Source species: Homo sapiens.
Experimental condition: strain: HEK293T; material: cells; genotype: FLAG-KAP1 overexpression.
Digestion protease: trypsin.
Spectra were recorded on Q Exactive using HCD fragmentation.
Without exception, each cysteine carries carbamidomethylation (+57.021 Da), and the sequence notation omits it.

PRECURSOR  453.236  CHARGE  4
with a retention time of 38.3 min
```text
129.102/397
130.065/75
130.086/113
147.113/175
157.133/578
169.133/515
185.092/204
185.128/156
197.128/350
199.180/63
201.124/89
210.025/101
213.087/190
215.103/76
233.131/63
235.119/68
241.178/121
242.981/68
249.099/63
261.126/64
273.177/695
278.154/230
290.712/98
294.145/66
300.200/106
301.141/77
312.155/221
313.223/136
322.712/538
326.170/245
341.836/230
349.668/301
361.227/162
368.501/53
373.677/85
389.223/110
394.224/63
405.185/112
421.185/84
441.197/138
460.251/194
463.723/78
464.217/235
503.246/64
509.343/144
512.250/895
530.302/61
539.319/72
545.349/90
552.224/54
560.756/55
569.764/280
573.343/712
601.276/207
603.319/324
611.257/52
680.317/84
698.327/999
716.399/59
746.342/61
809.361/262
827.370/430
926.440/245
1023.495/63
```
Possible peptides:
1. ALKM(+15.99)IVDPVEPHGEMK (confidence 0.99)
Calculated monoisotopic mass: 1808.9165 Da
Matched intensity: 75%
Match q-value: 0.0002
Protein match: Transcription intermediary factor 1-beta (TRIM28, Q13263)
Species: Homo sapiens
Measured neutral mass: 1808.915 Da
Identified fragments: y6 at 698.327 | y9^2 at 512.250 | b5 at 573.343 | a2 at 157.133 | internal PV-CO at 169.133 | y7 at 827.370 | y1-H2O at 129.102 | internal PV at 197.128 | y6^2 at 349.668 | y10^2 at 569.764 | y7-H2O at 809.361 | internal PVE at 326.170 | y8 at 926.440 | y4 at 464.217 | y2 at 278.154 | y9^3 at 341.836 | internal VDP at 312.155 | y5 at 601.276 | internal DP-CO at 185.092 | internal DP at 213.087 | y1 at 147.113 | b2 at 185.128 | b5-CH4SO at 509.343 | internal DPVE at 441.197 | b3 at 313.223 | y1-NH3 at 130.086 | y7-H2O^2 at 405.185 | internal LKM(+15.99) at 389.223 | a5 at 545.349 | y6-H2O at 680.317 | internal EPHG at 421.185 | y8^2 at 463.723 | y5^2 at 301.141 | internal VD at 215.103 | internal PH at 235.119 | y9-H2O^2 at 503.246 | y2-NH3 at 261.126 | y9 at 1023.495 | b7^2 at 394.224 | y10-H2O^2 at 560.756 | internal PHGEM at 552.224